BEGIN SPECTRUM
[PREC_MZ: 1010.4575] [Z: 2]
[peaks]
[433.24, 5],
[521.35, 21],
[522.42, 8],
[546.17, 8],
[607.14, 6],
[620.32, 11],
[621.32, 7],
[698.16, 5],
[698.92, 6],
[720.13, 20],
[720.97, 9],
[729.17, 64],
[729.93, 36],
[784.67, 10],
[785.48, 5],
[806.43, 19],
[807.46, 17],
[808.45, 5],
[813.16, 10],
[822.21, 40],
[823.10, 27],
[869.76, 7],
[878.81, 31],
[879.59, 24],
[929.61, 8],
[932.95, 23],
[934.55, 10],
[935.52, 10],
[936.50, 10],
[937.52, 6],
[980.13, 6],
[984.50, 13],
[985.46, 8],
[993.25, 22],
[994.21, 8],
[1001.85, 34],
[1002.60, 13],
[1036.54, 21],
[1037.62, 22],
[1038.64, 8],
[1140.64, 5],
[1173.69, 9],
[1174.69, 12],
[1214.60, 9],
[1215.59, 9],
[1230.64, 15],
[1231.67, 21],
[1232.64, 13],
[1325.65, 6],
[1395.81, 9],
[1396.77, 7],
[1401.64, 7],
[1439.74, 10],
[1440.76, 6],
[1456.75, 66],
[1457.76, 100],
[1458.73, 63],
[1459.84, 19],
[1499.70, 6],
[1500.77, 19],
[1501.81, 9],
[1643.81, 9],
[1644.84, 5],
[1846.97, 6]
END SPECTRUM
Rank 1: YTIGEPEGHTEWVSC(cam)VR (0.99)
Elemental formula: C88H130N24O29S | Share of listed intensity explained: 41% | Bond coverage: 10 of 16 | Precursor neutral mass: 2018.900 Da | Order taken from the database: Y1-T2, G4-E5, P6-E7, S14-R17
What each peak is: {"1456.75": "y12", "729.17": "y12²⁺", "822.21": "y14²⁺", "1001.85": "prec-H2O²⁺", "878.81": "y15²⁺", "521.35": "y4", "1036.54": "y8", "720.13": "y12-H2O²⁺", "806.43": "y6", "1230.64": "y10", "984.50": "b9", "620.32": "y5", "935.52": "y7", "1439.74": "y12-NH3", "813.16": "y14-H2O²⁺", "1214.60": "b11", "1173.69": "y9", "522.42": "y4+i", "985.46": "b9+i", "546.17": "b5-H2O", "1440.76": "y12-NH3+i", "1499.70": "b13"}

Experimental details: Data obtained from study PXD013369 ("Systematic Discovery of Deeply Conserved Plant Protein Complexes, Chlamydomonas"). Species of origin: Chlamydomonas reinhardtii. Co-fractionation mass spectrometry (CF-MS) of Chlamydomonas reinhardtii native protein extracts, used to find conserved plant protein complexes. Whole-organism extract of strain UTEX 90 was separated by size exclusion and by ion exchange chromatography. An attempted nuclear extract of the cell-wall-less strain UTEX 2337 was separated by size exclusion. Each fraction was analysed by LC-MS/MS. The sample: run type: fraction series; strain: UTEX 2337 (cell wall-less); material: whole cells; extract: nuclear extract (CelLytic PN kit); method: size exclusion fractionation (BioSep-SEC-s4000), Orbitrap Fusion; fraction: 34. Digestion protease: trypsin. MS2 resolution: low (0.5 m/z tolerance).